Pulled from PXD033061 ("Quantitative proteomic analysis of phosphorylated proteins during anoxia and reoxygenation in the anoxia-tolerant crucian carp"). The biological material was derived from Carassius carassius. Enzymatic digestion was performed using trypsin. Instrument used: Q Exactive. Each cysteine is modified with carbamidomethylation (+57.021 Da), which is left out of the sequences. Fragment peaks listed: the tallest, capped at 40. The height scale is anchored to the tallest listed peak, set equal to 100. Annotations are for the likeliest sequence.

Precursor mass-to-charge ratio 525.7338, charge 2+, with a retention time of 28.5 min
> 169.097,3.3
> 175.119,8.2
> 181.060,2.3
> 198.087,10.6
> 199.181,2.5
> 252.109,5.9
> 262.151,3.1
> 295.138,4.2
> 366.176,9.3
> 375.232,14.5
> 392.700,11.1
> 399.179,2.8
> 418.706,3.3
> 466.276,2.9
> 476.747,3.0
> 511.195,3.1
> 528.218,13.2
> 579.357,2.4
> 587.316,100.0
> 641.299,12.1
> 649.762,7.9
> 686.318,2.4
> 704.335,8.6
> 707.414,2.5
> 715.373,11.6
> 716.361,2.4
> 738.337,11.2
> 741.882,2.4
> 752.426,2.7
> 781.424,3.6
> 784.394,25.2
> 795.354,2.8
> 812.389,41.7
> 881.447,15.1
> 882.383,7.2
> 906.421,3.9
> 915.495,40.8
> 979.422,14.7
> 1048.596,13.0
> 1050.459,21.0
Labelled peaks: 175.119 [y1+ +R], 262.151 [y2+ +S], 375.232 [y3+ +L], 587.316 [y5+ +PD], 715.373 [y6+ +Q], 979.422 [y8+ +PS[+79.9663]], 169.097 [b2+ +AP], 784.394 [y7-H3PO4+], 392.700 [y7-H3PO4++], 881.447 [y8-H3PO4+], 366.176 [b4-H3PO4+], 476.747 [precursor-H3PO4++], 1050.459 [precursor+]
Best candidate: APS[+79.9663]QPDLSR
Match confidence: very strong, 99%
PTMs: phosphorylation on S3; Molecular formula: C40H68N13O18P; Calculated monoisotopic mass: 1049.4543 Da; Precursor mass error: -1.2 ppm; Order taken from the database: P5-D6